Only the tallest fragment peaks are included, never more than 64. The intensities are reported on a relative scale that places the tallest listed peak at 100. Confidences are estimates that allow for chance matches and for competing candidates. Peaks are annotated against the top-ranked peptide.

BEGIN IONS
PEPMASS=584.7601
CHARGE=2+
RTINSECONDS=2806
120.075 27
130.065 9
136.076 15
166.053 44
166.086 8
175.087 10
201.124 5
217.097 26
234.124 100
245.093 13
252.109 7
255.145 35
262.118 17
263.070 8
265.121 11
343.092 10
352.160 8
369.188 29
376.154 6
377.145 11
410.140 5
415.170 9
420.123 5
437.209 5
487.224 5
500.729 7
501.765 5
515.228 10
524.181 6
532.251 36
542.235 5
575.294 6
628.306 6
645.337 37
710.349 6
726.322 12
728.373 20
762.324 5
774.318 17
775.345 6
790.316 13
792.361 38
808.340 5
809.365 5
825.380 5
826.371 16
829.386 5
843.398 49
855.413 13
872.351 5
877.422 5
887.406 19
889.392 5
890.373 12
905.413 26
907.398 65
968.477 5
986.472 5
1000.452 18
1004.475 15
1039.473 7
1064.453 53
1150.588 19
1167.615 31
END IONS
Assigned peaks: y2 at 255.145, y3 at 369.188, y4 at 532.251, y5 at 645.337, y7 at 907.398, b2 at 262.118, b3 at 377.145, b4 at 524.181, y3-NH3 at 352.160, y4-NH3 at 515.228, y5-NH3 at 628.306, y6-CH4SO at 728.373, y6-NH3 at 775.345, y7-CH4SO at 843.398, y7-H2O at 889.392, y7-NH3 at 890.373, b2-NH3 at 245.093, a2 at 234.124, int. NH at 252.109, int. DM(+15.99) at 263.070, int. DM(+15.99)L at 376.154, int. FDM(+15.99) at 410.140, int. YNH at 415.170, Imm-Y at 136.076
Call: NFDM(+15.99)LYNHV (0.99)
PTMs: oxidation on M4
Chemical formula: C52H73N13O16S
Monoisotopic mass: 1167.5019 Da
Precursor error: +3.2 ppm
Matched intensity: 49%
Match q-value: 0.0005
Observed mass: 1167.506 Da
Order taken from the database: N1-F2, H8-V9

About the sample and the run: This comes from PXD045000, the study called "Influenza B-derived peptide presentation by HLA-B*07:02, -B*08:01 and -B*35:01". Source organism: Homo sapiens. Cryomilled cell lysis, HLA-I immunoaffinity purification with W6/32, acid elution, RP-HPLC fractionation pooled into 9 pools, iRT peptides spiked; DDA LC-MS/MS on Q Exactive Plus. Sample details: strain: C1R.B*35:01; material: B-lymphoblastoid cells; genotype: transfected with HLA-B*35:01; treatment: uninfected; extract: HLA class I peptides immunopurified with W6/32 antibody; fraction: pool 4. Undigested sample; no protease applied.